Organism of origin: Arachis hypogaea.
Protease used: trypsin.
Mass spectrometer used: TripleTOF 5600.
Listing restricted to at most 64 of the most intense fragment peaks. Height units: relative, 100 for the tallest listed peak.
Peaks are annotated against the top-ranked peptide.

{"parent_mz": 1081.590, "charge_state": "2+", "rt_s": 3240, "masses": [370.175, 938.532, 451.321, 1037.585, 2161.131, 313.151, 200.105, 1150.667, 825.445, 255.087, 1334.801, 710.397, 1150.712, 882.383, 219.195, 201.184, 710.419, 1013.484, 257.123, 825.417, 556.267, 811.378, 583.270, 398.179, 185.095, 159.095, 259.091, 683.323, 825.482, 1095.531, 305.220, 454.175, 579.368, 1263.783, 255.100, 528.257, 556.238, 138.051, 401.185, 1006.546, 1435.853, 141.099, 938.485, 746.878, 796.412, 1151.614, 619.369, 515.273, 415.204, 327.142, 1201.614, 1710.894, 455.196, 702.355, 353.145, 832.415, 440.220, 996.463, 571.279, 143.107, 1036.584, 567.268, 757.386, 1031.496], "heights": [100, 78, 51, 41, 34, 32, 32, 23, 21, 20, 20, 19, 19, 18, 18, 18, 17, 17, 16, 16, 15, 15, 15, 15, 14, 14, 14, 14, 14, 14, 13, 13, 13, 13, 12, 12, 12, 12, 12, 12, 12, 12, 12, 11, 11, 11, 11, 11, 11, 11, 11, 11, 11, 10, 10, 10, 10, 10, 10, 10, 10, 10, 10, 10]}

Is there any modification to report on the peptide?
Yes, the following: acetylation on the N-terminus and an iTRAQ 8-plex tag on K17.

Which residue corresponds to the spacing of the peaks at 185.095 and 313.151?
With a residue mass of 128.059, glutamine (Q) matches the gap of 128.056.

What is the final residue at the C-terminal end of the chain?
K (lysine).

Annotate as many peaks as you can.
451.321 → y1 +K(+304.21)
579.368 → y2 +Q
710.419 → y3 +M
825.445 → y4 +D
938.532 → y5 +L
1037.585 → y6 +V
1150.667 → y7 +L
1263.783 → y8 +L
1334.801 → y9 +A
1435.853 → y10 +T
185.095 → b2 +(+42.01)-AA
313.151 → b3 +Q
370.175 → b4 +G
353.145 → b4-17
882.383 → b9-17
200.105 → internal AQ
257.123 → internal AQG

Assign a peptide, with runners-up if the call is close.
  (+42.01)-AAQGWNGTALLVLDMQK(+304.21), 99%

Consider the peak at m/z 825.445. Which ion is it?
The ion y4 accounts for m/z 825.445: the last 4 residues (DMQK), charge 1+.

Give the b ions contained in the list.
b2, b3 and b4.

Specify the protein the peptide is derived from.
Putative inactive nicotinamidase (DS421_19g639230, A0A6B9V3G9), residues 2 to 18.

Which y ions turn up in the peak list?
y1, y2, y3, y4, y5, y6, y7, y8, y9 and y10.